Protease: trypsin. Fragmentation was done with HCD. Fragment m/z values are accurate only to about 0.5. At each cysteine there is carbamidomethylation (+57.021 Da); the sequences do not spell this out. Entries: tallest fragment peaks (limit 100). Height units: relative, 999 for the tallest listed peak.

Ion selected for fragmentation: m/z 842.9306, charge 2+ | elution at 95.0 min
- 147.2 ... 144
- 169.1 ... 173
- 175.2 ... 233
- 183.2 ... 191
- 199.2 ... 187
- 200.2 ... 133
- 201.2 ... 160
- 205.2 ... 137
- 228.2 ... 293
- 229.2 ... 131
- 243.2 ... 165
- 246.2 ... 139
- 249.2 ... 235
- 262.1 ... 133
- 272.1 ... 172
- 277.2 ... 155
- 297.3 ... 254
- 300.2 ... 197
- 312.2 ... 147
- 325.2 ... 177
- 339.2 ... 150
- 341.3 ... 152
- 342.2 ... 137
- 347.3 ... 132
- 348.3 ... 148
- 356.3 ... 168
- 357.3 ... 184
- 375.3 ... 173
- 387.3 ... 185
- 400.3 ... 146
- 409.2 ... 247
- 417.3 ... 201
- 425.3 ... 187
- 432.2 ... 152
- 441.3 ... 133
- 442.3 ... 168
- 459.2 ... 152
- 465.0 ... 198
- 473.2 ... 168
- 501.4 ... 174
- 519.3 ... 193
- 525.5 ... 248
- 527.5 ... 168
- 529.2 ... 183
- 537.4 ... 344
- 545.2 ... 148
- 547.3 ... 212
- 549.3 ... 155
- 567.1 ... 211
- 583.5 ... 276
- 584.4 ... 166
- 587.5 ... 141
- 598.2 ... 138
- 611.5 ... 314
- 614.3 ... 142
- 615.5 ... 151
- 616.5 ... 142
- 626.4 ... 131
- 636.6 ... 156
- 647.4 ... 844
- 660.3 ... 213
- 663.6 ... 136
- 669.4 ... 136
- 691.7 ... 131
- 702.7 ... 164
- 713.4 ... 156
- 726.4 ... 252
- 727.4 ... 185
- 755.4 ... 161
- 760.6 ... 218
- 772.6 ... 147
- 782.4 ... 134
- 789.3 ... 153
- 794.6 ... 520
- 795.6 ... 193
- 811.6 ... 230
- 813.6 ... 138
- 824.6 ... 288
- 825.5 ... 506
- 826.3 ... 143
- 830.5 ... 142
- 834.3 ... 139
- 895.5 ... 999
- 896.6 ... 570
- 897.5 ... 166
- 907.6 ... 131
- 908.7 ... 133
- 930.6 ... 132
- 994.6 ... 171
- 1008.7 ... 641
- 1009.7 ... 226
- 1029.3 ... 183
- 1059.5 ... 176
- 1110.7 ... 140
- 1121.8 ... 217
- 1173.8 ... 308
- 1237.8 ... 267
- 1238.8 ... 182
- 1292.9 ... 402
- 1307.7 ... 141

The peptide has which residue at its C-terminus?
It is lysine (K).

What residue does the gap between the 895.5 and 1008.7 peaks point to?
With a residue mass of 113.1, leucine or isoleucine (L/I) matches the gap of 113.2.

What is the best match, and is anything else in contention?
  SGTFGNLLTGTVQFDK (near certain, 99%)

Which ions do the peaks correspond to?
- y1, 147.2
- b3-H2O, 228.2
- b3, 246.2
- y2, 262.1
- b4-H2O, 375.3
- y3, 409.2
- b5-H2O, 432.2
- y4, 537.4
- b6-NH3, 547.3
- y5, 636.6
- b8-H2O, 772.6
- y7, 794.6
- y7 isotope, 795.6
- parent-H2O++, 834.3
- y8, 895.5
- y8 isotope, 896.6
- b10-H2O, 930.6
- y9, 1008.7
- y9 isotope, 1009.7
- y10, 1121.8
- y12, 1292.9

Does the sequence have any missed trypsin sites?
There are none.